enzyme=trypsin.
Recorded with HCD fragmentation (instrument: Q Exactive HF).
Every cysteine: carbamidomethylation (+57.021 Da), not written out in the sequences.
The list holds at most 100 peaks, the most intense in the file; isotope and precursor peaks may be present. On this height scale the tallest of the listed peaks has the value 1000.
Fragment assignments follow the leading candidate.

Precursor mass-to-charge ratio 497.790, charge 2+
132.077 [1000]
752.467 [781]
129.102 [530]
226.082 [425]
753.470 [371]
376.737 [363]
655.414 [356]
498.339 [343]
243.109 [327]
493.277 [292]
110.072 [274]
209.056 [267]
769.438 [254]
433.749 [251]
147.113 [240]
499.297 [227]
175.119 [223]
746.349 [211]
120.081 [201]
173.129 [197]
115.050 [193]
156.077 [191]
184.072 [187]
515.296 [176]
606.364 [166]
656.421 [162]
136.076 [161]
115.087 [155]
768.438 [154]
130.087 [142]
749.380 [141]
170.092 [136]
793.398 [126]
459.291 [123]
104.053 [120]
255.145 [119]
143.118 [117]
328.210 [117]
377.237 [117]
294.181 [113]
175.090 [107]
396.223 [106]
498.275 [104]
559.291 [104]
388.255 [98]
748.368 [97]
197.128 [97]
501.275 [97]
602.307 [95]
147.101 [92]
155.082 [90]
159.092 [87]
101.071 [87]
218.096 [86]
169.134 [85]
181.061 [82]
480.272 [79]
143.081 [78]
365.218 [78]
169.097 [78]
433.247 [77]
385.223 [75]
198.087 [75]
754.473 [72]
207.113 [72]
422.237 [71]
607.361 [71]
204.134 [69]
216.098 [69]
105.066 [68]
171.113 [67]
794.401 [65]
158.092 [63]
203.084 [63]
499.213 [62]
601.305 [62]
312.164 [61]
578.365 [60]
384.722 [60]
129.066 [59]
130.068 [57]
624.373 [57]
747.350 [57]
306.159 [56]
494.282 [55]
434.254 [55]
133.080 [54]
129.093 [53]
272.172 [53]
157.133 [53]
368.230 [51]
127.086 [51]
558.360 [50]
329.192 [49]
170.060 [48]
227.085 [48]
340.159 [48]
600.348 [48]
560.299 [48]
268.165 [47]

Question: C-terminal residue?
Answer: It is lysine (K).

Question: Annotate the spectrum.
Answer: 147.113 y1; 388.255 y4; 459.291 y5; 558.360 y6; 655.414 y7; 328.210 y7++; 752.467 y8; 376.737 y8++; 243.109 b2; 340.159 b3; 129.102 y1-H2O; 130.087 y1-NH3; 226.082 b2-NH3; 312.164 a3; 268.165 int(PVA); 294.181 int(PPV); 365.218 int(PPVA); 396.223 int(PVAGA); 422.237 int(QPPV); 101.071 immonium Q; 227.085 b2-NH3 isotope; 377.237 y8++ isotope; 656.421 y7 isotope; 753.470 y8 isotope; 754.473 y8 2nd isotope

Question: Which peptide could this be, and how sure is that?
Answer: NQPPVAGAIK [99%]
Further peaks fit a co-eluting peptide: AGPPAVSAAPR/2 at m/z 497.28, with 129.066 b2; 175.119 y1; 272.172 y2; 493.277 b6; 501.275 y5; 600.348 y6; 768.438 y8